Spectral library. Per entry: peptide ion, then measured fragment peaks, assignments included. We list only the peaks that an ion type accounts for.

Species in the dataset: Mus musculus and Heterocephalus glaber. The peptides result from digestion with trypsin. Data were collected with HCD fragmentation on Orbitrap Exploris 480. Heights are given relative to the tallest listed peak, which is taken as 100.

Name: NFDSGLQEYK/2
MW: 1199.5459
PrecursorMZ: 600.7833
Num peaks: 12
120.0811 49 immonium F
129.1021 26 y1-H2O
147.1129 19 y1
234.1243 100 a2
262.1197 16 b2
299.1745 25 internal-GLQ
310.1773 28 y2
567.2778 23 y4
737.3787 23 y6
824.4200 51 y7
921.4421 14 y8-H2O
939.4489 94 y8
Confidence: confident

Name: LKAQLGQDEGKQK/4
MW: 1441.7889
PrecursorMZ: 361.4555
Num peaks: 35
129.1022 100 y1-H2O
130.0868 14 y1-NH3
147.1132 16 y1
186.0878 21 internal-GQ
186.1244 20 internal-GK
200.1035 24 internal-AQ
200.1410 10 internal-KA
230.6481 9 y4²⁺
242.1866 9 b2
257.1625 10 y2-H2O
258.1450 14 y2-NH3
275.1720 13 y2
286.1631 21 y5-H2O²⁺
295.1685 9 y5²⁺
301.1157 13 internal-GQD
314.1828 8 internal-GKQ
328.1989 14 internal-KAQ
344.1721 8 y6-NH3²⁺
352.6817 15 y6²⁺
407.7056 13 y7-H2O²⁺
408.2023 46 y7-NH3²⁺
424.2550 8 b4-NH3
441.2819 19 b4
443.9079 9 y12³⁺
444.2432 10 y12³⁺ iso1
445.2213 48 y8²⁺
460.2892 47 y4
501.7647 13 y9²⁺
557.2791 14 y10-NH3²⁺
571.3192 14 y5-H2O
589.3337 28 y5
686.3454 11 y6-H2O
704.3586 49 y6
889.4438 12 y8
1002.5321 9 y9
Confidence: confident

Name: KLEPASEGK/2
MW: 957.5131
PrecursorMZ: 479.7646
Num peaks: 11
129.1024 97 y1-H2O
204.1378 18 y2
353.2161 15 b3-H2O
371.2312 18 b3
420.2113 17 y4
471.2508 17 parent-NH3²⁺
570.2891 18 y6-H2O
588.2978 100 y6
699.3309 30 y7-H2O
717.3455 42 y7
830.4310 38 y8
Confidence: confident

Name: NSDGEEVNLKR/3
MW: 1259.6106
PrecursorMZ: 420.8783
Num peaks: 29
159.0770 17 internal-GE-CO
173.0573 10 internal-DG
174.0878 29 a2
175.1192 46 y1
185.0553 12 b2-NH3
187.0719 29 internal-GE
202.0827 22 b2
265.6756 15 y4²⁺
303.2140 25 y2
315.2081 21 y5²⁺
316.1140 15 internal-GEE
370.7243 40 y6-H2O²⁺
379.7293 24 y6²⁺
416.3000 38 y3
435.2452 30 y7-H2O²⁺
444.2526 13 y7²⁺
463.7565 14 y8-H2O²⁺
472.7640 52 y8²⁺
513.3171 26 y4-NH3
521.2698 15 y9-H2O²⁺
530.3474 100 y4
573.7853 10 y10²⁺
612.3826 8 y5-NH3
629.4134 62 y5
740.4375 8 y6-H2O
741.4255 15 y6-NH3
758.4498 78 y6
887.4940 13 y7
944.5148 18 y8
Confidence: confident

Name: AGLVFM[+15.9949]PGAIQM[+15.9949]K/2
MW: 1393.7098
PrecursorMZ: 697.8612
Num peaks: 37
120.0807 11 immonium F
129.1022 15 y1-H2O
130.0869 4 y1-NH3
147.1128 7 y1
226.1187 4 internal-PGA
242.1502 48 b3
270.1827 3 internal-GLV
276.1371 3 y2-H2O
294.1483 8 y2
339.2021 4 internal-PGAI
358.2098 4 y3-CH4SO
380.7054 4 y7²⁺
394.1799 5 internal-VFM[+15.9949]
404.1959 8 y3-H2O
405.1814 8 y3-NH3
422.2077 9 y3
454.2229 3 y8²⁺
467.2630 8 internal-PGAIQ
471.2938 3 y4-CH4SO
488.2840 6 b5
535.2924 7 y4
542.3300 3 y5-CH4SO
571.3282 9 b6-CH4SO
599.3502 2 y6-CH4SO
606.3311 5 y5
607.3284 6 a6
635.3218 4 b6
663.3484 5 y6
665.8612 3 parent-CH4SO²⁺
760.4031 100 y7
843.4421 13 y8-CH4SO
907.4377 14 y8
990.5073 24 y9-CH4SO
1054.5074 20 y9
1089.5735 4 y10-CH4SO
1153.5677 3 y10
1184.6121 7 b12-CH4SO
Confidence: confident

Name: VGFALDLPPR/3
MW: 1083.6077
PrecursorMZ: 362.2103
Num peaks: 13
120.0811 8 immonium F
129.1022 11 a2
175.1187 38 y1
185.1171 9 y3²⁺
255.1439 8 y2-NH3
272.1714 37 y2
329.1866 41 y9³⁺
351.2125 6 y3-H2O
369.2264 82 y3
482.3102 20 y4
484.7617 11 y9-NH3²⁺
493.2755 100 y9²⁺
597.3395 11 y5
Confidence: confident